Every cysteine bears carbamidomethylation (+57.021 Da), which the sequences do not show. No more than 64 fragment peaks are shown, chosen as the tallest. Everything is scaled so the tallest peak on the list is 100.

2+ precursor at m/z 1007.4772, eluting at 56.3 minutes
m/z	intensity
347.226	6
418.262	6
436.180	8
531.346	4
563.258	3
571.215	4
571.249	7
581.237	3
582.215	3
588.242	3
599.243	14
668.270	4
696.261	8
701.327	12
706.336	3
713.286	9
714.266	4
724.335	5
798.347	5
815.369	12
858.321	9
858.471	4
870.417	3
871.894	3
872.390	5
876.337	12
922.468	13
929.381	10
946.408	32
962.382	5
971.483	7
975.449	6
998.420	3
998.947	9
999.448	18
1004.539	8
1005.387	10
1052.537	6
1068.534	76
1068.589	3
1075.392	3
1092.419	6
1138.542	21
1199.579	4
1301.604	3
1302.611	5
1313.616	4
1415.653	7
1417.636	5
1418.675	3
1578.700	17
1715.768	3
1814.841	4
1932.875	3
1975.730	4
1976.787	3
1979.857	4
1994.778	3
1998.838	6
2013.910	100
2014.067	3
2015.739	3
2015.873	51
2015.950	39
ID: AQVECLNMPPPAVM[+15.9949]DPTK
Match confidence: 90%
Elemental formula: C85H140N22O28S3
Precursor error: +1.4 ppm
Intensity explained: 28%
Backbone bonds with an ion: 8 of 17
Protein: Apolipoprotein M (A0A8D0DDP5)
Residues: 158-175
Measured neutral mass: 2012.940 Da
Fragment assignments: 706.336 y6+, 971.483 y9+, 1068.534 y10+, 1199.579 y11+, 1313.616 y12+, 1715.768 y15+, 1814.841 y16+, 588.242 b5+, 701.327 b6+, 815.369 b7+, 946.408 b8+, 1004.539 y10-CH4SO+, 571.215 b5-NH3+, 798.347 b7-NH3+, 929.381 b8-NH3+
Probably mixed in: GSQYYNYESPM[+15.9949]M[+15.9949]LALSK/2 at m/z 1007.45, with 347.226 y3+, 418.262 y4+, 436.180 b4+, 531.346 y5+, 599.243 b5+, 713.286 b6+, 922.468 y8+, 1005.387 b8+, 1092.419 b9+, 1138.542 y10+, 1301.604 y11+, 1415.653 y12+

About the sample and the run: The sample was digested using trypsin. Data acquired on timsTOF Pro.